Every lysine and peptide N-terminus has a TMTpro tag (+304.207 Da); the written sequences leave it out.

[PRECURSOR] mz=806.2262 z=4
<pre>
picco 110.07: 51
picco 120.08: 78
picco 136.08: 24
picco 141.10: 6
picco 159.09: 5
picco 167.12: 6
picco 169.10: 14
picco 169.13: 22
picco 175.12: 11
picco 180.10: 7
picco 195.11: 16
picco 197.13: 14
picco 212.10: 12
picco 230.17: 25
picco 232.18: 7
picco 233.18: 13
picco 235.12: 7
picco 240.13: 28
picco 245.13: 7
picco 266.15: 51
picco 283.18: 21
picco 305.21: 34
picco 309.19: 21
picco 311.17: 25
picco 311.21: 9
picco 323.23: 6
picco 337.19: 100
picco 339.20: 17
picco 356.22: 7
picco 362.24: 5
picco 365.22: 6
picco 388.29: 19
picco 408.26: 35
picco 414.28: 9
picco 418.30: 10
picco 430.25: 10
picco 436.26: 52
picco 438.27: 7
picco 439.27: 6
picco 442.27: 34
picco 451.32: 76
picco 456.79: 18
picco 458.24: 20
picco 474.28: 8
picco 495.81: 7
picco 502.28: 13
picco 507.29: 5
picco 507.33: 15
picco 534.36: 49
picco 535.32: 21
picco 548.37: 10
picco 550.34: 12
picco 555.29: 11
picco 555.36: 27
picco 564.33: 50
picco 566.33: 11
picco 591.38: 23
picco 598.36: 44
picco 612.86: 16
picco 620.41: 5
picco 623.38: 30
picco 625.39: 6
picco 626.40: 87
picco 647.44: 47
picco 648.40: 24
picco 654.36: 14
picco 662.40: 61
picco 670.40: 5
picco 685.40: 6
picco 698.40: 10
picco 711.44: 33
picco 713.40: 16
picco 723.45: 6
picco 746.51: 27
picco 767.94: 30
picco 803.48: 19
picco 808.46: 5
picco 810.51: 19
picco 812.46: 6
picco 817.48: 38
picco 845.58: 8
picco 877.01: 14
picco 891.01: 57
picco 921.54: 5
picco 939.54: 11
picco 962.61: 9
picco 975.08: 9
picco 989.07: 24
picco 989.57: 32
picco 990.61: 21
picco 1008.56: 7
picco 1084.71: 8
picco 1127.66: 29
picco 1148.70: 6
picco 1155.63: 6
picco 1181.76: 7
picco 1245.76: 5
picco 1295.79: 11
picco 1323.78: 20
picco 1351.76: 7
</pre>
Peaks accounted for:
y1 451.32
y2 598.36
y3 711.44
y3 2+ 356.22
y4 810.51
y8 1148.70
y9 1245.76
y9 2+ 623.38
b1 442.27
b2 555.36
b3 626.40
b4 723.45
b6 2+ 439.27
b7 990.61
b7 2+ 495.81
b8 1127.66
b8 2+ 564.33
b9 2+ 612.86
b10 1323.78
b10 2+ 662.40
b11 3+ 474.28
b13 2+ 767.94
b14 2+ 817.48
b15 2+ 891.01
b16 2+ 939.54
b17 2+ 989.07
y2-CH4SO 534.36
y3-CH4SO 647.44
y4-CH4SO 746.51
y5-CH4SO 845.58
y8-CH4SO 1084.71
y9-CH4SO 1181.76
y9-CH4SO 2+ 591.38
a1 414.28
a7 962.61
a10 1295.79
AP-CO internal 141.10
PP-CO internal 167.12
AP internal 169.10
PV-CO internal 169.13
PP internal 195.11
PV internal 197.13
PGG internal 212.10
HP internal 235.12
PAA internal 240.13
FP internal 245.13
APP internal 266.15
VPGG internal 311.17
PPAA internal 337.19
PAAV internal 339.20
PPGL internal 365.22
PPAAV internal 436.26
PAAVV internal 438.27
PGGVF internal 458.24
PPGLH internal 502.28
PVPGGV internal 507.29
PPAAVV internal 535.32
PGGVFP internal 555.29
Imm-H 110.07
Imm-F 120.08
tag ion 305.21
b17 2+ isotope 989.57
Call: HLAPPGLHPVPGGVFPVPPAAVVLM[+15.9949]K (prob. 0.99)
Modified residues: oxidation on M25
Elemental formula: C141[13C]14H247N33[15N]4O34S
Theoretical neutral mass: 3220.8808 Da
Explained intensity: 78%
Backbone bonds with an ion: 20 of 25
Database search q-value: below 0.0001
Source protein: Cleavage stimulation factor subunit 3 (CSTF3, Q12996)
Position in protein: 596-621

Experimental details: Origin (species): Homo sapiens. Sample details: strain: LNCaP; material: nuclear lysate. Protease: trypsin. Instrument used: Orbitrap Exploris 480. Fragmentation used: HCD.